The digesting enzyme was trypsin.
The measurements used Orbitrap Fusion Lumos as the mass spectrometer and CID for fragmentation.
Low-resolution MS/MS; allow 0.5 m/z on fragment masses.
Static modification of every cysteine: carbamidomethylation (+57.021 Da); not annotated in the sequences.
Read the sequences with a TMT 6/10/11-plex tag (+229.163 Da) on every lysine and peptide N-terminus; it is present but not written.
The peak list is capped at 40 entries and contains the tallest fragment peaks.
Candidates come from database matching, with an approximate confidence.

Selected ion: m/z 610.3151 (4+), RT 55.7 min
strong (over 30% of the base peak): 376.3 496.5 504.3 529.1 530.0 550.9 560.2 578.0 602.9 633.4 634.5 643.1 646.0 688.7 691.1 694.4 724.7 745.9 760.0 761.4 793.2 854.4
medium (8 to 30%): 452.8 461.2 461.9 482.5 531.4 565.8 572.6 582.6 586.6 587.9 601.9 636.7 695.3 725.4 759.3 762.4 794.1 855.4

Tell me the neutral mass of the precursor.
Applying (m/z − 1.00728) × 4 yields 2437.231 Da.

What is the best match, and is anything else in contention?
STLYCHYLLHCQEQK (prob. 0.99)

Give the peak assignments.
376.3 y1+, 461.2 y5++, 496.5 b6++, 504.3 y2+, 531.4 b3+, 578.0 b7++, 582.6 y11+++, 586.6 y7++, 633.4 y3+, 634.5 b8++, 636.7 y12+++, 643.1 y8++, 646.0 b13+++, 691.1 b9++, 694.4 b4+, 695.3 b4+ isotope, 724.7 y9++, 759.3 b10++, 761.4 y4+, 762.4 y4+ isotope, 793.2 y10++, 854.4 b5+, 855.4 b5+ isotope

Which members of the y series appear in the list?
y1, y2, y3, y4, y5, y7, y8, y9, y10, y11 and y12.